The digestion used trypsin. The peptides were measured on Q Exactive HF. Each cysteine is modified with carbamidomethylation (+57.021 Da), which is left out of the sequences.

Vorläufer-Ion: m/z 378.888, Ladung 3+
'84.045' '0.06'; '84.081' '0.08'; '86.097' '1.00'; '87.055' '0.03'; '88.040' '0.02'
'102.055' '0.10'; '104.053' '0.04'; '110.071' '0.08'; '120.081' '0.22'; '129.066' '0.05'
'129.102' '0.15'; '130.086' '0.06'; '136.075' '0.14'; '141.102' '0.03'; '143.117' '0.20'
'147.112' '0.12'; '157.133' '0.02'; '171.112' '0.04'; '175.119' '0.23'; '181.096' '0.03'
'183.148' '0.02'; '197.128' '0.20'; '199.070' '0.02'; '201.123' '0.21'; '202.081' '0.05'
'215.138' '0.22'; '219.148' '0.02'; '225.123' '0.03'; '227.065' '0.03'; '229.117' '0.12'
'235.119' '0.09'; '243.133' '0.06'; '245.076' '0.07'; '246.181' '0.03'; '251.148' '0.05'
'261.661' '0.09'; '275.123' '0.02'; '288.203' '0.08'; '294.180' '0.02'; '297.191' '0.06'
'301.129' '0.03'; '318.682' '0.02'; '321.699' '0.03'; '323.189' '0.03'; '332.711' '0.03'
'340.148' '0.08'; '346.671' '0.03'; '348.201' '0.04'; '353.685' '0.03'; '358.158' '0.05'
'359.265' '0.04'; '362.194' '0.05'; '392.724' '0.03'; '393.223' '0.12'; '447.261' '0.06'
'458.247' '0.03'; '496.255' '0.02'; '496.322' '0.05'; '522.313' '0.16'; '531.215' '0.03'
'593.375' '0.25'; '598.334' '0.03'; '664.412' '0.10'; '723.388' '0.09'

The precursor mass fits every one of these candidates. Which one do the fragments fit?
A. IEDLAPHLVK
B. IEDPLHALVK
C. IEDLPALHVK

Selected: A, IEDLAPHLVK. The number of matched b and y ions is 10 for A, 5 for B and 7 for C.

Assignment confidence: high, 99%
Ions assigned: y1 147.11, y2 246.18, y3 359.27, y4 496.32, y5 593.38, y5^2 297.19, y6 664.41, y6^2 332.71, b2 243.13, b3 358.16, y1-H2O 129.10, y1-NH3 130.09, b2-H2O 225.12, b3-H2O 340.15, a2 215.14, int. DL-CO 201.12, int. ED-H2O 227.07, int. DL 229.12, int. PH 235.12, int. ED 245.08, int. HL 251.15, int. PHL 348.20, immonium E-H2O 84.05, immonium K-NH3 84.08, immonium L/I 86.10, immonium D 88.04, immonium E 102.06, immonium H 110.07